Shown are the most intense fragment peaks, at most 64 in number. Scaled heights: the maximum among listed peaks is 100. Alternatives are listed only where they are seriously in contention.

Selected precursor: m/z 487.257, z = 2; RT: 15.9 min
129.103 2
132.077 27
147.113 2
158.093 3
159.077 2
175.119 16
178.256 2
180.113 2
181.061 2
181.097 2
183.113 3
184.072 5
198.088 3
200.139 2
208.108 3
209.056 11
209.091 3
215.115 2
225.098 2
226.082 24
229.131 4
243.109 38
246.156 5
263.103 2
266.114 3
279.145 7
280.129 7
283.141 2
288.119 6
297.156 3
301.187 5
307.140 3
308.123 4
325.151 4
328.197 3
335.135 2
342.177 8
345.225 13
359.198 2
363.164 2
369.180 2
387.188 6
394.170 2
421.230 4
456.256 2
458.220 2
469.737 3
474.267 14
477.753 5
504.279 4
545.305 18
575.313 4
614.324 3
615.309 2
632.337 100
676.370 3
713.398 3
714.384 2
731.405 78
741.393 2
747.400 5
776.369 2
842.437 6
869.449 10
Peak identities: [(158.093, "y(1)-NH3"), (159.077, "internal SA"), (175.119, "y(1)"), (215.115, "a(2)"), (225.098, "b(2)-H2O"), (226.082, "b(2)-NH3"), (229.131, "y(2)-NH3"), (243.109, "b(2)"), (246.156, "y(2)"), (288.119, "internal SAE"), (325.151, "b(3)-NH3"), (328.197, "y(3)-NH3"), (342.177, "b(3)"), (345.225, "y(3)"), (387.188, "internal VSAE"), (421.230, "y(8)-H2O(2+)"), (456.256, "y(4)-H2O"), (474.267, "y(4)"), (545.305, "y(5)"), (614.324, "y(6)-H2O"), (615.309, "y(6)-NH3"), (632.337, "y(6)"), (713.398, "y(7)-H2O"), (714.384, "y(7)-NH3"), (731.405, "y(7)"), (842.437, "y(8)-NH3")]
Best match: NQVSAEVAR, very strong
Modifications: none
Explained intensity: 71%
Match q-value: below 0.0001
Observed mass: 972.499 Da
Order taken from the database: N1-Q2
Further peaks fit a co-eluting peptide: QPATASIER [z=2] - b(3) 297.156, y(4) 504.279, y(5) 575.313, y(7) 747.400

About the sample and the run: The sample comes from Moorella thermoacetica ATCC 39073. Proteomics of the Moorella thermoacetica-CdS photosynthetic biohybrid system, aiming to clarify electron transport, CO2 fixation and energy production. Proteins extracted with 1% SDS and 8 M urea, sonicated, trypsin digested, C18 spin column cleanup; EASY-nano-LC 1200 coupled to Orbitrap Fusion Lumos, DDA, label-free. Experimental condition: strain: ATCC 39073. Protease used: trypsin. Run on Orbitrap Fusion Lumos, fragmented with HCD.